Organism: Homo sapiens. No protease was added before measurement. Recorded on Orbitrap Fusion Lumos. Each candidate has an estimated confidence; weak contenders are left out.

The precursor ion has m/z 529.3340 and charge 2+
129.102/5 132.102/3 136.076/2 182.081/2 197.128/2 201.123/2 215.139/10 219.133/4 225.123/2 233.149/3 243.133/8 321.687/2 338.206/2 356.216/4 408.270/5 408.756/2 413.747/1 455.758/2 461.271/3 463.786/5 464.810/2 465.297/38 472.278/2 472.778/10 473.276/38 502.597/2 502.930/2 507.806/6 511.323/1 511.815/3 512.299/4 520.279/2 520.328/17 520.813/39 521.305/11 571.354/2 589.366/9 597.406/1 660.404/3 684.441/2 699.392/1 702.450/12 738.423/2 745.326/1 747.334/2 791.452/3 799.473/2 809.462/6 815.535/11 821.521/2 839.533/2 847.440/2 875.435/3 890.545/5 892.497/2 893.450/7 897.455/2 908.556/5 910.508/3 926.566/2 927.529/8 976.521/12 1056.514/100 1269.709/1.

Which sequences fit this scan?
{"ELLLKNKSL": "99%"}

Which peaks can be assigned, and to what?
y1 132.102
y2 219.133
y4 461.271
y5 589.366
y6 702.450
y7 815.535
y7²⁺ 408.270
y8²⁺ 464.810
b2 243.133
b3 356.216
b7 839.533
b8 926.566
b8²⁺ 463.786
y2-H2O 201.123
y5-H2O 571.354
y6-H2O 684.441
b2-H2O 225.123
b3-H2O 338.206
b7-H2O 821.521
b8-H2O 908.556
a2 215.139
precursor-H2O²⁺ 520.328